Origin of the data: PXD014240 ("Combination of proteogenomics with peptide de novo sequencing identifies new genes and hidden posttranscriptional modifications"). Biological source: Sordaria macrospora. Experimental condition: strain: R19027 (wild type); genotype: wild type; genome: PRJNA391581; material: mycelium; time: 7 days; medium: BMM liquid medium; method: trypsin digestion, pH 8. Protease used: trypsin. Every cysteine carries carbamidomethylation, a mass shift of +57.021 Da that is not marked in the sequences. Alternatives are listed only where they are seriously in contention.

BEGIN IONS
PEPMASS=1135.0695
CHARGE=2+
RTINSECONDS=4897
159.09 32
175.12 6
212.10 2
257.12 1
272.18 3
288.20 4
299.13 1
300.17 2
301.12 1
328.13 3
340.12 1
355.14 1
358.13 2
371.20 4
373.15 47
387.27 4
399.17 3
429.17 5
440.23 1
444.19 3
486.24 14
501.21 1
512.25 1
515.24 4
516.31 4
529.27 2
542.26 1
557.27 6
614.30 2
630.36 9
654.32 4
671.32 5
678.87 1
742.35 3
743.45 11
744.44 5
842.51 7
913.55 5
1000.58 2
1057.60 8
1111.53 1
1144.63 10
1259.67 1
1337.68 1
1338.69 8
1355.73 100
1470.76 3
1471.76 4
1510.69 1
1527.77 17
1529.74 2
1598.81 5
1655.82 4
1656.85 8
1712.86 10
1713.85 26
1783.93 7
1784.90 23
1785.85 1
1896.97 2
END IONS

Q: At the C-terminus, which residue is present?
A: Arginine, i.e. R.

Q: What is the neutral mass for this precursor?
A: 2268.124 Da, from (m/z − 1.00728) × 2.

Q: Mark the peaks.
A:
- y1 +R, 175.12
- y2 +I, 288.20
- y3 +V, 387.27
- y4 +E, 516.31
- y5 +N, 630.36
- y6 +L, 743.45
- y7 +V, 842.51
- y8 +A, 913.55
- y9 +S, 1000.58
- y10 +G, 1057.60
- y11 +S, 1144.63
- y13 +PN, 1355.73
- y14 +D, 1470.76
- y15 +G, 1527.77
- y16 +A, 1598.81
- y17 +G, 1655.82
- y18 +G, 1712.86
- y20 +IA, 1896.97
- b3 +DAW, 373.15
- b4 +I, 486.24
- b5 +A, 557.27
- b6 +G, 614.30
- b7 +G, 671.32
- b8 +A, 742.35
- y13-NH3, 1338.69
- b3-H2O, 355.14
- a5, 529.27
- int. PN, 212.10
- int. AGGA, 257.12
- int. WI-CO, 272.18
- int. PNS, 299.13
- int. WI, 300.17
- int. GAGD, 301.12
- y14 isotope, 1471.76

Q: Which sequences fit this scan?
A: DAWIAGGAGDPNSGSAVLNEVIR
ID confidence: 0.99

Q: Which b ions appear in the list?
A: b3, b4, b5, b6, b7 and b8.